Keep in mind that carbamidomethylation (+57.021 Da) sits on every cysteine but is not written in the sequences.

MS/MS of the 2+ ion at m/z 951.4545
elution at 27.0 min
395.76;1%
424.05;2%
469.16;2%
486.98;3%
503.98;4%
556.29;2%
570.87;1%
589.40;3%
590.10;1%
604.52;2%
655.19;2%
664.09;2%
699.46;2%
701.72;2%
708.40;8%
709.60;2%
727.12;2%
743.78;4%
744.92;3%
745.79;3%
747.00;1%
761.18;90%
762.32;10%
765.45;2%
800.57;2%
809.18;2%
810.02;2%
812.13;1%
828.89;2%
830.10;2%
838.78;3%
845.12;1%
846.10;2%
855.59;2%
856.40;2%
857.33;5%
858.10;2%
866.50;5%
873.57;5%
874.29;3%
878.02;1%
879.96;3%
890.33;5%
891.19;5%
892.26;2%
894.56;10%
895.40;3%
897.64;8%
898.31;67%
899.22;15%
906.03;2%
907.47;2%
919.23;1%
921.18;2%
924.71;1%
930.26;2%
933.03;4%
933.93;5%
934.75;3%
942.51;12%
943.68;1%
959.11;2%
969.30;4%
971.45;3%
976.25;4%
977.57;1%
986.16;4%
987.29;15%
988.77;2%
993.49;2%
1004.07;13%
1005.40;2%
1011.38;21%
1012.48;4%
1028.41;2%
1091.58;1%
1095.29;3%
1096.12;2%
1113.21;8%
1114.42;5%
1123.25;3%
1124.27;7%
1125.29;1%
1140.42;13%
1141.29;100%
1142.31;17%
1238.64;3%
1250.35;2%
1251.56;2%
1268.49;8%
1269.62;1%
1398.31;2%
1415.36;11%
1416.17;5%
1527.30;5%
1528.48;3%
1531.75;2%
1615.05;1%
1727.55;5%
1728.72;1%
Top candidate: IGNSDFQEIHPCESLR
Probability: 0.99
Elemental formula: C80H124N24O28S; Theoretical neutral mass: 1900.8738 Da; Precursor error: +10.9 ppm; Intensity explained: 72%; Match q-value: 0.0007; Protein match: Uncharacterized protein (C8U37_10779, A0A2T5ILL4); Protein positions: 40-55
Fragment ions:
486.98,b5
503.98,y4
708.40,y11++
761.18,y6
874.29,b8-NH3
891.19,b8
892.26,b8 isotope
894.56,y15++
898.31,y7
899.22,y7 isotope
942.51,p-H2O++
976.25,a9
986.16,b9-H2O
987.29,b9-NH3
1004.07,b9
1011.38,y8
1012.48,y8 isotope
1124.27,b10-NH3
1125.29,b10-NH3 isotope
1140.42,y9
1141.29,b10
1142.31,b10 isotope
1250.35,y10-H2O
1268.49,y10
1269.62,y10 isotope
1415.36,y11
1416.17,y11 isotope
1527.30,b13
1528.48,b13 isotope
1727.55,b15
1728.72,b15 isotope

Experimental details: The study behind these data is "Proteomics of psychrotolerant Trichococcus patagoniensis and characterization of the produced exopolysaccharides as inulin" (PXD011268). The sample was sourced from Trichococcus patagoniensis. Recorded for this sample: strain: DSM 18806T; material: cells; treatment: growth at 0 °C; extract: French press lysate, in-gel tryptic digest; fraction: gel slice d. The enzyme used for digestion was trypsin. The instrument in this experiment was LTQ Orbitrap; ions were fragmented by CID. MS2 resolution: low (0.5 m/z tolerance).